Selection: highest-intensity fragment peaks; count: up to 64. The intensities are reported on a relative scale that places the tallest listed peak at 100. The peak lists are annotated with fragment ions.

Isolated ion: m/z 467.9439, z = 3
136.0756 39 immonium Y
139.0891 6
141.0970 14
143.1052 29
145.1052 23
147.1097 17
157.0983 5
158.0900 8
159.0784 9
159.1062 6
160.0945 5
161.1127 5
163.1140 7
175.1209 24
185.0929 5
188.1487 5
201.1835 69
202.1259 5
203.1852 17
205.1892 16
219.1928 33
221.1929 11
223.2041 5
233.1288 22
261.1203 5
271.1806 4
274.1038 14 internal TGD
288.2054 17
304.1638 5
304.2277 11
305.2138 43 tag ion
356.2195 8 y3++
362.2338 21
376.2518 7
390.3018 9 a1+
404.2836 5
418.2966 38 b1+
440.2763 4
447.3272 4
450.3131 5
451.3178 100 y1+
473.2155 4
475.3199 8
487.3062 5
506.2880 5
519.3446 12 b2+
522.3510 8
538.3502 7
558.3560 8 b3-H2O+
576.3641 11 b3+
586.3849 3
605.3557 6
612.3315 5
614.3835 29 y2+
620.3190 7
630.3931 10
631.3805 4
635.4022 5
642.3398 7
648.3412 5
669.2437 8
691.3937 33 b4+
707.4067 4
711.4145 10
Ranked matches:
1. [iTRAQ8plex]-ITGDPYK[iTRAQ8plex] - secure
Mods: an iTRAQ 8-plex tag on the N-terminus and an iTRAQ 8-plex tag on K7; Formula: C50[13C]14H104N14[15N]2O18; Precursor error: -1.9 ppm; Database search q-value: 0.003; From protein: Far upstream element-binding protein 1 (FUBP1, Q96AE4); Residues: 237-243; Order not shown by the fragments: none

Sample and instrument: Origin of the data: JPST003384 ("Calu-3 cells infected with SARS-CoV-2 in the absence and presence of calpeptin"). The specimen is from Homo sapiens. Proteolytic enzyme: trypsin. MS instrument: TripleTOF 5600.